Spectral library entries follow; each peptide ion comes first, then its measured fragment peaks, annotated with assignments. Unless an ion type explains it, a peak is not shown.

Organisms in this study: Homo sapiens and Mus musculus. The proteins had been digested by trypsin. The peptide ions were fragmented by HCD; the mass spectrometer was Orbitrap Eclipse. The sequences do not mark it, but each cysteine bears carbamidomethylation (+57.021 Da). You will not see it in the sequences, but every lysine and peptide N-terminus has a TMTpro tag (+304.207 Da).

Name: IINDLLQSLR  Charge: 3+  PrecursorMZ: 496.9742
158.092 Th / 113 y1-NH3
173.128 Th / 72 int(SL-CO)
175.119 Th / 316 y1
198.087 Th / 35 int(QS-H2O)
201.123 Th / 84 int(SL)
216.098 Th / 33 int(QS)
228.134 Th / 38 int(IN)
229.118 Th / 28 int(DL)
230.077 Th / 48 int(ND)
242.150 Th / 62 int(LQ)
243.145 Th / 34 y4-H2O^2+
271.176 Th / 80 y2-NH3
288.203 Th / 81 y2
305.215 Th / 186 intact tag
311.171 Th / 66 int(LQS-H2O)
329.182 Th / 64 int(LQS)
343.161 Th / 61 int(IND)
357.225 Th / 31 y3-H2O
358.209 Th / 71 y3-NH3
375.235 Th / 198 y3
390.304 Th / 285 a1
418.298 Th / 999 b1
485.283 Th / 143 y4-H2O
486.267 Th / 147 y4-NH3
503.294 Th / 596 y4
503.388 Th / 27 a2
531.383 Th / 350 b2
599.350 Th / 24 y5-NH3
616.378 Th / 714 y5
645.425 Th / 129 b3
729.461 Th / 102 y6
743.426 Th / 88 b4-NH3
760.452 Th / 843 b4
844.487 Th / 50 y7
845.540 Th / 25 a5
856.508 Th / 43 b5-NH3
873.536 Th / 61 b5
958.530 Th / 46 y8
ID confidence: high, 99%

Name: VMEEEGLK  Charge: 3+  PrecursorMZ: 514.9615
305.214 Th / 303 intact tag
376.288 Th / 130 a1
404.283 Th / 561 b1
451.320 Th / 999 y1
507.328 Th / 47 a2
535.323 Th / 333 b2
564.405 Th / 80 y2
621.425 Th / 150 y3
636.372 Th / 59 a3
664.366 Th / 334 b3
765.412 Th / 59 a4
793.408 Th / 287 b4
922.450 Th / 51 b5
979.472 Th / 86 b6
ID confidence: high, 99%

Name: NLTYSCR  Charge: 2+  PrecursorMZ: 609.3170
136.076 Th / 463 Y immonium
158.092 Th / 181 y1-NH3
175.119 Th / 999 y1
305.214 Th / 194 intact tag
318.123 Th / 396 y2-NH3
335.149 Th / 186 y2
405.155 Th / 371 y3-NH3
419.258 Th / 382 b1
422.182 Th / 149 y3
504.346 Th / 108 a2
532.341 Th / 412 b2
568.218 Th / 217 y4-NH3
585.245 Th / 243 y4
600.803 Th / 71 p-NH3^2+
605.393 Th / 71 a3
615.378 Th / 233 b3-H2O
633.388 Th / 590 b3
686.292 Th / 231 y5
768.456 Th / 83 a4
778.439 Th / 108 b4-H2O
782.349 Th / 74 y6-NH3
796.452 Th / 198 b4
799.376 Th / 228 y6
883.483 Th / 122 b5
ID confidence: high, 99%